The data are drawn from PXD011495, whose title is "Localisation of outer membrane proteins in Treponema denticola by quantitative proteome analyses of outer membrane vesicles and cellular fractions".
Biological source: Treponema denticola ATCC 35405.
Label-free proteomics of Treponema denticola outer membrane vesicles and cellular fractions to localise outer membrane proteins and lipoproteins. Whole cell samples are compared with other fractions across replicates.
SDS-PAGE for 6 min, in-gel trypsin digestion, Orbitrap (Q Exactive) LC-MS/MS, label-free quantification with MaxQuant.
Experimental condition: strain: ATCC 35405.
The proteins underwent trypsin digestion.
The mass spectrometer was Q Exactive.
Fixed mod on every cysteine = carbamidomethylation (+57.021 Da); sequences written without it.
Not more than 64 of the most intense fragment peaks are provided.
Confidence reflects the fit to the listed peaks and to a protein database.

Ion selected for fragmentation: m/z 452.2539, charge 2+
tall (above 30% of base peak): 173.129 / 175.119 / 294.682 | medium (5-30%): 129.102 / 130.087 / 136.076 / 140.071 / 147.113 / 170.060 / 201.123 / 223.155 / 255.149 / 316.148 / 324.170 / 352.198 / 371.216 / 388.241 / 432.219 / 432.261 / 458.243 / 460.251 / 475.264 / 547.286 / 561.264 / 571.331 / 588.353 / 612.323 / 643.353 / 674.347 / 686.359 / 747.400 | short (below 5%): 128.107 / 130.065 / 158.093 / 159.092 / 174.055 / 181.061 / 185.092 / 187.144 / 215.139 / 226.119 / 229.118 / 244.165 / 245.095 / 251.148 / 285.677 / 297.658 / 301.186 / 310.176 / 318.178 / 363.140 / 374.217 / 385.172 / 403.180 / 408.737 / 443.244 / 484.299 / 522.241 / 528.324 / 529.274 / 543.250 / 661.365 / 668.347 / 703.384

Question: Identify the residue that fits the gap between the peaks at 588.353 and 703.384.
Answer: Gap: 115.031 | Match: aspartate (D) | Residue mass: 115.027

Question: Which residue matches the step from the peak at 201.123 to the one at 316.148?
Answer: Delta = 115.025; match: aspartate (D) (residue mass 115.027).

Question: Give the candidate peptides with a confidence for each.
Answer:
1. SLDSIGRR (confident, 99%)

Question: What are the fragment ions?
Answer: y1-17 = 158.093, a2 = 173.129, y1 = 175.119, b2 = 201.123, int(LD) = 229.118, y5-18^2 = 285.677, y5^2 = 294.682, b3 = 316.148, y6^2 = 352.198, y3-17 = 371.216, b4-18 = 385.172, y3 = 388.241, b4 = 403.180, y7^2 = 408.737, precursor-18^2 = 443.244, y4-17 = 484.299, y5-17 = 571.331, y5 = 588.353, y6-17 = 686.359, y6 = 703.384

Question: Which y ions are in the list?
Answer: y1, y3, y5, y6 and y7.

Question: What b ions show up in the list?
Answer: b2, b3 and b4.

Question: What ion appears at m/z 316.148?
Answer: m/z: 316.148 | Ion: b3 | Description: the first 3 residues (SLD), charge 1+

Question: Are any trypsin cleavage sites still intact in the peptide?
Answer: 1 left uncut: after R7.